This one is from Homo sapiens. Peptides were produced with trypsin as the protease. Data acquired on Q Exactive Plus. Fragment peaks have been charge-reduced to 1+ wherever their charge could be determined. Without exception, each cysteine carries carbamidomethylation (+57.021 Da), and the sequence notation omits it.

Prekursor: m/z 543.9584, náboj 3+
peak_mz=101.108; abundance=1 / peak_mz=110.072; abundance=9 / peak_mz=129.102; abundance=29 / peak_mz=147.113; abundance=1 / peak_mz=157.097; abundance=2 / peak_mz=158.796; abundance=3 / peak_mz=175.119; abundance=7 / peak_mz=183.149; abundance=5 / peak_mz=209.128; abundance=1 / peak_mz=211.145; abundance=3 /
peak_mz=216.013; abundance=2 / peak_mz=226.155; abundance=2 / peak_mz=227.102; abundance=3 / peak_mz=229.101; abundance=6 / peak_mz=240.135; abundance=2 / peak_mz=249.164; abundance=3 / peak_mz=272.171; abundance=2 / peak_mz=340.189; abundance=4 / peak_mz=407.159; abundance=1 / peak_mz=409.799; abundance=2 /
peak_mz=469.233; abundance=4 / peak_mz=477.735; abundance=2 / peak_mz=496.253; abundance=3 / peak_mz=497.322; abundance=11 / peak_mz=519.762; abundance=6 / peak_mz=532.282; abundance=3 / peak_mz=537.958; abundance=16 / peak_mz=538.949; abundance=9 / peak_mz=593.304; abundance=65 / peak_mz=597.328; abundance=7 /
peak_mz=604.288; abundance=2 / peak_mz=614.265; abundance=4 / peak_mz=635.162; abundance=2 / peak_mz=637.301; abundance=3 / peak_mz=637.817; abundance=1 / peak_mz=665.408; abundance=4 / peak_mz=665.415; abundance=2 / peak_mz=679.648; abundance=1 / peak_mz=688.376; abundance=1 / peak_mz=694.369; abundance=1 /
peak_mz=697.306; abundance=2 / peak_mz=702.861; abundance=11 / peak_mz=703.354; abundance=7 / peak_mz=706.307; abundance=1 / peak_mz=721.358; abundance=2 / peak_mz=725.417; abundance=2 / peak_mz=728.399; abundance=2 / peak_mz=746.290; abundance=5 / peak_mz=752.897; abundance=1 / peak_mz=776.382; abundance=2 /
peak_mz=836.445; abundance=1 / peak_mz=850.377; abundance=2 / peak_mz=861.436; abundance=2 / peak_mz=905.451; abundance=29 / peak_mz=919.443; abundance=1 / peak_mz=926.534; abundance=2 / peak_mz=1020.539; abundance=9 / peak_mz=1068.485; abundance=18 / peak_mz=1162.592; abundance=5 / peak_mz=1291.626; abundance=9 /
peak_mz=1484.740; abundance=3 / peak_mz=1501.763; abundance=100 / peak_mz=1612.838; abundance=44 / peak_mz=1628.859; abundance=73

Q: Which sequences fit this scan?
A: KPLEEKPSQPYSAR
Assignment confidence: 0.99
Runners-up: n/a

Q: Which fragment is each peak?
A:
ion	m/z
y1	175.119
y4	496.253
y5	593.304
y6	721.358
y8	905.451
y10	1162.592
y11	1291.626
y12(2+)	702.861
y13	1501.763
b2	226.155
b5	597.328
b6	725.417
y6-18	703.354
y13-17	1484.740
b2-17	209.128
b9-17	1020.539
a1	101.108
parent-18(3+)	537.958
internal-PL-28	183.149
internal-PL	211.145
internal-PLE	340.189
internal-PLEE	469.233

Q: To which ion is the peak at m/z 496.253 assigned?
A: Peak at m/z 496.253, assigned y4: the last 4 residues (YSAR), charge 1+.